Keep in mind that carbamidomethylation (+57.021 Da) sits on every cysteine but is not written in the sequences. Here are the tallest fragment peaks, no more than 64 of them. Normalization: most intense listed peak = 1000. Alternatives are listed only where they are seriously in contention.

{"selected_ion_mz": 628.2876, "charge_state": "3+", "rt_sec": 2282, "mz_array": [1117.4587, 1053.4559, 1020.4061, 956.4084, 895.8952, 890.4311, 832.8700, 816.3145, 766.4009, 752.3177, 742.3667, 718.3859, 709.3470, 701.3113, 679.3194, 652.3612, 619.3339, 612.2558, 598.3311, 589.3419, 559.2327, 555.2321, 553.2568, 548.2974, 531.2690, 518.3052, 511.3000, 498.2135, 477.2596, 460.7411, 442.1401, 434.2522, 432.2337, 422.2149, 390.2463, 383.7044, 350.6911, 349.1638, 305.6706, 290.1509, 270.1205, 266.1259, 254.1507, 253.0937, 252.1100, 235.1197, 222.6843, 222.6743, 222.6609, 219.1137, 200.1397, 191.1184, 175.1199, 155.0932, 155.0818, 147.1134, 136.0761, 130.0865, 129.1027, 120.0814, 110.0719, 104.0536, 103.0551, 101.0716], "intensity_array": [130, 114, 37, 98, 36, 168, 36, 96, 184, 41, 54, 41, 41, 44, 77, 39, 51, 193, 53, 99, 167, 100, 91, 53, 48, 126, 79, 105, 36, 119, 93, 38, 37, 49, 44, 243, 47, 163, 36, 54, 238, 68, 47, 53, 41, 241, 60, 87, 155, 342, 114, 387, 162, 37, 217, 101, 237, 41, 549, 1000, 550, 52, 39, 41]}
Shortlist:
- FAAKPHNPGFGM(+15.99)GGPMHN: 0.99
Formula: C83H119N25O22S2
Theoretical neutral mass: 1881.8403 Da
Precursor mass error: +0.4 ppm
Backbone bonds with an ion: 11 of 17
Organism: Homo sapiens
Precursor neutral mass: 1881.841 Da
Peak annotations:
120.0814: imm(F)
110.0719: imm(H)
191.1184: a(2)+
219.1137: b(2)+
383.7044: b(7)++
235.1197: int PH
270.1205: y(2)+
155.0818: int PG
612.2558: y(6)+
766.4009: b(7)+
559.2327: y(11)++
349.1638: int PHN
1117.4587: y(11)+
460.7411: b(9)++
1053.4559: y(11)-CH4SO+
200.1397: int AK
498.2135: y(4)+
555.2321: y(5)+
956.4084: y(10)-CH4SO+
816.3145: y(8)+
290.1509: b(3)+
253.0937: y(2)-NH3+
104.0536: imm(M)
752.3177: y(8)-CH4SO+
252.1100: y(2)-H2O+
652.3612: b(6)+
434.2522: int AKPH
1020.4061: y(10)+
432.2337: b(8)++
832.8700: y(16)++
477.2596: int KPHN

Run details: Organism of origin: Homo sapiens. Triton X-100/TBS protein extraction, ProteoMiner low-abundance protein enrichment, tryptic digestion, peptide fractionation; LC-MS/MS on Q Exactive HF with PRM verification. The sample: material: bladder tissue; method: LC-MS/MS, Q Exactive HF. For these spectra the fragmentation method was HCD.